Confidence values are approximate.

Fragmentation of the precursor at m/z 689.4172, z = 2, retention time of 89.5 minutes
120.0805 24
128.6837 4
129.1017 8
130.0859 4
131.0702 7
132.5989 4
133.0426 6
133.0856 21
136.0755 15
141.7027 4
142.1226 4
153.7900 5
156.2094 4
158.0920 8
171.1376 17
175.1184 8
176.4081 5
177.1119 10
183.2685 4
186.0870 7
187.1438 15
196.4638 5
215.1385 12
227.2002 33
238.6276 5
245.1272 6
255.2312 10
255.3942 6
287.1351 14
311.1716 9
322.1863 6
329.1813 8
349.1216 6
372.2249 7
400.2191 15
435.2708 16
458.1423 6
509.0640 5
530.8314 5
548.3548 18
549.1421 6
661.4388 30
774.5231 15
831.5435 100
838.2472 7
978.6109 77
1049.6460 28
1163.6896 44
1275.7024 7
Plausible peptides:
  LTNAFGLLILFR: 99%
Modified residues: none; Calculated monoisotopic mass: 1376.8180 Da; Error: +1.3 ppm; Intensity explained: 67%; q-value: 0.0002; Source protein: GH22266p (Dmel\CG13907, Q9W0L6); Position in protein: 694-705; Protein's organism: Drosophila melanogaster; Precursor neutral mass: 1376.820 Da
Ions assigned:
- Imm-F, 120.0805
- y1-17, 158.0920
- y1, 175.1184
- int. NA, 186.0870
- a2, 187.1438
- b2, 215.1385
- int. TNA, 287.1351
- b3-18, 311.1716
- y2, 322.1863
- b3, 329.1813
- a4, 372.2249
- b4, 400.2191
- y3, 435.2708
- y4, 548.3548
- y5, 661.4388
- y6, 774.5231
- y7, 831.5435
- y8, 978.6109
- y9, 1049.6460
- y10, 1163.6896

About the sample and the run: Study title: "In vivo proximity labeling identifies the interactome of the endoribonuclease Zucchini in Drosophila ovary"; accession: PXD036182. Organism: Drosophila melanogaster. Experimental condition: material: ovary; extract: streptavidin-enriched biotinylated peptides. Peptides were generated by digestion with trypsin. Recorded with HCD fragmentation (instrument: Orbitrap Eclipse).